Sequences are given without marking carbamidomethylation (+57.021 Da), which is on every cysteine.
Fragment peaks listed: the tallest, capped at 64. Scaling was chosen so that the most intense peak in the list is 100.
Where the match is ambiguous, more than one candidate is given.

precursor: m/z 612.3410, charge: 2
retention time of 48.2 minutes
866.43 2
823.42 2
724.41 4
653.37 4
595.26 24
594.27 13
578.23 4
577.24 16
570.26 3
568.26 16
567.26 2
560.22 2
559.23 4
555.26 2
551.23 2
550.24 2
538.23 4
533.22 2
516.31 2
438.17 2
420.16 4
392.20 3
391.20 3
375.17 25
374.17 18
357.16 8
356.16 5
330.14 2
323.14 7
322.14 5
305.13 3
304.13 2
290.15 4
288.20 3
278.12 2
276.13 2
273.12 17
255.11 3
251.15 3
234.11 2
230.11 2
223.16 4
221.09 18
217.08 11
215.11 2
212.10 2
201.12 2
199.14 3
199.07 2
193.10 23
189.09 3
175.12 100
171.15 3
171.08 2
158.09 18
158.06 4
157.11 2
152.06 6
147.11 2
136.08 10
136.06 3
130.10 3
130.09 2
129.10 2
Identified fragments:
175.12 → y(1) +R
288.20 → y(2) +L
516.31 → y(4) +VE
653.37 → y(5) +H
724.41 → y(6) +A
201.12 → b(2) +LS
157.11 → y(1)-H2O
158.09 → y(1)-NH3
ID: LSGEIAHVELR (99%)
Mods: none; Formula: C53H90N16O17; Monoisotopic mass: 1222.6670 Da; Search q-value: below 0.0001; Protein's organism: Proteus mirabilis; Measured neutral mass: 1222.667 Da

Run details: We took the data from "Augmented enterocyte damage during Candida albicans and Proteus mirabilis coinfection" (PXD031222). The study covers Candida albicans and Proteus mirabilis HI4320. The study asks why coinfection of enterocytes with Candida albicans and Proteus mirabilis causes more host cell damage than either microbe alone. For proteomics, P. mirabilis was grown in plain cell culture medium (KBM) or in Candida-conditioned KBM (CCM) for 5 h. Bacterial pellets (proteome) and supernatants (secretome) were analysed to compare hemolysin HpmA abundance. Enzyme: trypsin. Acquired on Q Exactive HF.